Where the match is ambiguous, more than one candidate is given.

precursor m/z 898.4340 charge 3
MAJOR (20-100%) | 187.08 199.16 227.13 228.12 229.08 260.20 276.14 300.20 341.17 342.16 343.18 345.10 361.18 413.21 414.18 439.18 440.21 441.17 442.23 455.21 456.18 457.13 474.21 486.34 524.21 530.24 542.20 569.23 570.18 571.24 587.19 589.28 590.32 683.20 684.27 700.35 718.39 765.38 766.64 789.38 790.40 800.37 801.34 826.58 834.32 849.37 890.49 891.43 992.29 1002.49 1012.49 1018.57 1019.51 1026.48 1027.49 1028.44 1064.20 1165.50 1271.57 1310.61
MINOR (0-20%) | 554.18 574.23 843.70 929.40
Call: EDNDLIIDVNQDGSFQTAEDLTLK
P(correct): 95%
Alternatives: none
Molecular formula: C114H181N29O46 | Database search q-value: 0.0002
Peak assignments: 260.20 is y2, 361.18 is y3, 589.28 is y5, 718.39 is y6, 789.38 is y7, 890.49 is y8, 1018.57 is y9, 1165.50 is y10, 834.32 is y15 2+, 587.19 is b5, 227.13 is b2-H2O, 569.23 is b5-H2O, 474.21 is y4 or b4, 700.35 is b6 or y6-H2O, 790.40 is y7 isotope, 1019.51 is y9 isotope

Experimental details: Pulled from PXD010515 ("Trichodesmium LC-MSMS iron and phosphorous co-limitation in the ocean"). Taxonomy: Trichodesmium erythraeum IMS101. The sample: strain: IMS101. Digestion: trypsin. Instrument | Orbitrap Fusion. Fragment m/z values are accurate only to about 0.5.